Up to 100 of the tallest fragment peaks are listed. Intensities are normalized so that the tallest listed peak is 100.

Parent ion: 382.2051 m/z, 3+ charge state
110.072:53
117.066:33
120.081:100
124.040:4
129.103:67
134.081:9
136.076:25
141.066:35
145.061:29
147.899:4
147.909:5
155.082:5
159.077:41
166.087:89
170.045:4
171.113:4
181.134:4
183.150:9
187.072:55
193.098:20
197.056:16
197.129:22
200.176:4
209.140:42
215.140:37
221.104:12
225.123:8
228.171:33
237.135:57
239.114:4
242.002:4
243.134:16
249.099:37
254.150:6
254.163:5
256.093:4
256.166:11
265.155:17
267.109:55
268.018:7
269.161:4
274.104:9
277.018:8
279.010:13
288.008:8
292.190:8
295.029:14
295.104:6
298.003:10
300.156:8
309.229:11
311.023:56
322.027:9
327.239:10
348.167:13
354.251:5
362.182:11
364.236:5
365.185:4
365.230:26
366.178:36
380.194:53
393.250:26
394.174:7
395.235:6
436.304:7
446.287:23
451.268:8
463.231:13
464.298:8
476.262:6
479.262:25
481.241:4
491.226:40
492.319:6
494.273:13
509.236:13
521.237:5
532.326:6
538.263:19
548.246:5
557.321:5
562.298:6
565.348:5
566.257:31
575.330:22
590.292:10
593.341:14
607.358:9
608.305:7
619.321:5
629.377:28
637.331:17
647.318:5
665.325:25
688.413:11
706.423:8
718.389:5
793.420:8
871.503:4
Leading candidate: SGELEHVKVF, 99%
Theoretical neutral mass: 1143.5924 Da
Precursor mass error: +0.9 ppm
Intensity explained: 35%
Cleavages seen: 7 of 9
Species: Caenorhabditis elegans
Stretches of unproven order: S1-G2, L4-E5
What each peak is:
ion	m/z
imm. H	110.072
a2	117.066
imm. F	120.081
b2	145.061
y1	166.087
y3^2	197.129
b3-H2O	256.093
y2	265.155
b3	274.104
GEL internal	300.156
VKV internal	327.239
EHV-H2O internal	348.167
LEH-H2O internal	362.182
HVK internal	365.230
EHV internal	366.178
LEH internal	380.194
y3	393.250
HVKV internal	464.298
LEHV internal	479.262
y4	492.319
EHVK internal	494.273
ELEH internal	509.236
y5	629.377
y7	871.503

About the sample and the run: Origin (species): Caenorhabditis elegans. Experimental condition: strain: syp-4::ha(ie29); gfp::cosa-1(meIs8); genotype: HA-tagged SYP-4, GFP-tagged COSA-1; material: meiotic nuclei from germline; time: young adult (48 hours after L1); medium: peptone-enriched nematode growth medium with E. coli OP50; treatment: bait: anti-HA antibody (SYP-4::HA); extract: anti-HA immunoprecipitation, in-gel digestion. The peptides come from proteins digested with chymotrypsin.